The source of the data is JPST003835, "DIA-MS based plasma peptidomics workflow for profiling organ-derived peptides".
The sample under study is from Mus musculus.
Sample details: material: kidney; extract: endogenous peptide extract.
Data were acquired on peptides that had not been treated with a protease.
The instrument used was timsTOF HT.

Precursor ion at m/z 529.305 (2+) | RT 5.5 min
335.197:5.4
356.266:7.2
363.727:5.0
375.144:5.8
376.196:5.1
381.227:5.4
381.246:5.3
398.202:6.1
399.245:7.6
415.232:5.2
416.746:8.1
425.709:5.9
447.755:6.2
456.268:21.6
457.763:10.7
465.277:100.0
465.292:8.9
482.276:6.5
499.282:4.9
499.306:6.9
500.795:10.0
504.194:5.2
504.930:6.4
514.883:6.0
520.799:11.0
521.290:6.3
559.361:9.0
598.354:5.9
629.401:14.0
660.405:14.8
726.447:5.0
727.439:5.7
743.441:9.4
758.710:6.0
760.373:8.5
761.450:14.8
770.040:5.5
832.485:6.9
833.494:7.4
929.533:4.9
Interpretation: GAPATTKVKAN
Conf.: 99%
Chemical formula: C45H80N14O15
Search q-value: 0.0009
Source protein: Very long chain fatty acid elongase 1 (Elovl1, Q9JLJ5)
Residues whose order the peaks leave open: K7-N11
Matched peaks: 356.266 is internal KVK; 381.227 is y(7)(2+); 398.202 is b(5); 416.746 is y(8)(2+); 456.268 is y(9)-H2O(2+); 465.277 is y(9)(2+); 500.795 is y(10)(2+); 520.799 is precursor-NH3(2+); 559.361 is y(5); 598.354 is internal PATTKV; 660.405 is y(6); 743.441 is y(7)-H2O; 761.450 is y(7); 832.485 is y(8); 833.494 is y(8) iso1; 929.533 is y(9)